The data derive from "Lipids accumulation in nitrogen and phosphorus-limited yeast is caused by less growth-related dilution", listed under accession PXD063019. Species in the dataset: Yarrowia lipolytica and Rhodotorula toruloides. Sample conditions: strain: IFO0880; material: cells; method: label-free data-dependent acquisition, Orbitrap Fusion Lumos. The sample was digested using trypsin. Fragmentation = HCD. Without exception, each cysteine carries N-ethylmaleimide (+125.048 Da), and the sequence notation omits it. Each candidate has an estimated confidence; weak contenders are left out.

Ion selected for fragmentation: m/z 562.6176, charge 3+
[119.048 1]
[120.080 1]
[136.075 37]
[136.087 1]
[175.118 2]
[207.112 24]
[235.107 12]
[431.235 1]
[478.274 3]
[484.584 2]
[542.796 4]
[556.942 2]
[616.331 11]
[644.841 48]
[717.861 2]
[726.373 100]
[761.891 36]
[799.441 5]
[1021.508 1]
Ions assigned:
120.08,immonium F
136.08,immonium Y
175.12,y1
207.11,a2
235.11,b2
431.24,y3
478.27,y8(2+)
484.58,y12(3+)
542.80,y9(2+)
556.94,p-NH3(3+)
616.33,y10(2+)
644.84,y11(2+)
717.86,y12-NH3(2+)
726.37,y12(2+)
761.89,y13(2+)
799.44,y7
Proposed peptide: YAYGFERPSAIQQR
Reliability: confident, 99%
Could also be: none close
Modifications: none; Formula: C76H112N22O22; Matched intensity: 99%; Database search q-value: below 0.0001; Measured neutral mass: 1684.831 Da